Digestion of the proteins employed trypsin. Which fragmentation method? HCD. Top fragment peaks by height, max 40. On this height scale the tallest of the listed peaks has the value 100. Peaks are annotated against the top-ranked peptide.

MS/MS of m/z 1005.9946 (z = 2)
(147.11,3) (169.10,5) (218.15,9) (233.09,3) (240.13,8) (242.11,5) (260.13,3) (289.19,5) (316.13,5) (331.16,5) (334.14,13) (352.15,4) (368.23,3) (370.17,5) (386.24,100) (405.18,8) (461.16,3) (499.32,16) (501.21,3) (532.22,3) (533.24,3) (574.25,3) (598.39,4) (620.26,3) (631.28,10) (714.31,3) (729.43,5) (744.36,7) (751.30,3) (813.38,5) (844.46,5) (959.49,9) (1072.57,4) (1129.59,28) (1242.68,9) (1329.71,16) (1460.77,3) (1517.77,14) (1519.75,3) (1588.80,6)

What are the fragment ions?
  147.11 y1
  218.15 y2
  289.19 y3
  386.24 y4
  499.32 y5
  598.39 y6
  729.43 y7
  844.46 y8
  959.49 y9
  1072.57 y10
  1129.59 y11
  1242.68 y12
  1329.71 y13
  1517.77 y15
  1588.80 y16
  352.15 b3
  368.23 y4-H2O
  233.09 b2-H2O
  334.14 b3-H2O
  405.18 b4-H2O
  533.24 b6-H2O
  751.30 b8-H2O
  169.10 internal-PA
  240.13 internal-PAA
  242.11 internal-STA-H2O
  260.13 internal-STA
  331.16 internal-STAA

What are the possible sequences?
YSTAAGMSIGIDDMVIPAAK
Est. probability: 99%
Not ruled out: nothing close

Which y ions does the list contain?
y1, y2, y3, y4, y5, y6, y7, y8, y9, y10, y11, y12, y13, y15 and y16.

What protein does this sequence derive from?
DNA-directed RNA polymerase subunit beta' (rpoC, Q6MJ10, Bdellovibrio bacteriovorus), residues 618 to 637.